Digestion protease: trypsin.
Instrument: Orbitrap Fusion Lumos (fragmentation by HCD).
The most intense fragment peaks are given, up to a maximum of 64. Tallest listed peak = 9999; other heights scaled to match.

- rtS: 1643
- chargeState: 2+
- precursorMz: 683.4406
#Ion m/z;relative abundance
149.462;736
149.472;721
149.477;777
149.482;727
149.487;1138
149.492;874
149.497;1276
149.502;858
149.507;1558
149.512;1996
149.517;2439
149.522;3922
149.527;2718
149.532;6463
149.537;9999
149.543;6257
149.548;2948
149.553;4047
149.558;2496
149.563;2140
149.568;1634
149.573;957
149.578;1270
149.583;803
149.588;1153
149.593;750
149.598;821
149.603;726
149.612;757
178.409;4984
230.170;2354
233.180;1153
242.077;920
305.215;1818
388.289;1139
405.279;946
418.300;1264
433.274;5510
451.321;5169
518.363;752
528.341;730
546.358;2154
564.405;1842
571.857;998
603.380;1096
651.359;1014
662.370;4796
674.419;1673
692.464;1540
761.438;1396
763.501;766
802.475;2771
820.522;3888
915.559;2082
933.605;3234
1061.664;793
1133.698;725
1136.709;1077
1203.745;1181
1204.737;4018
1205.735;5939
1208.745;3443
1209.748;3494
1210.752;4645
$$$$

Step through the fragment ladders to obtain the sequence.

The precursor appears at m/z 683.4406 with charge 2+; its neutral mass is 1364.867 Da.

Series: y; read from: C-terminus; start: water plus a proton (19.018):
y1 451.321: +432.303 = K(+304.21)
y2 564.405: +113.084 = L/I
y3 692.464: +128.059 = Q
y4 763.501: +71.037 = A
y5 820.522: +57.021 = G
y6 933.605: +113.083 = L/I
From the last y ion to the whole peptide (MH+): 432.27 = Q with the terminal +304.21

b ions in order from the N-terminus, measured from a proton (1.007):
b1 433.274: +432.267 = Q with the terminal +304.21
b2 546.358: +113.084 = L/I
b3 603.380: +57.022 = G
b4 674.419: +71.039 = A
b5 802.475: +128.056 = Q
b6 915.559: +113.084 = L/I
MH+ minus water minus the last b ion: 432.30 = K(+304.21)

The peptide in the match is (tmtpro)-QIGAQLK(tmtpro), at 1364.864 Da by calculation. The mass differences alone cannot distinguish L from I.

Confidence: confident
What each peak is: 305.215 (whole tag), 405.279 (a1), 433.274 (b1), 451.321 (y1), 518.363 (a2), 546.358 (b2), 564.405 (y2), 603.380 (b3), 674.419 (b4), 692.464 (y3), 763.501 (y4), 802.475 (b5), 820.522 (y5), 915.559 (b6), 933.605 (y6)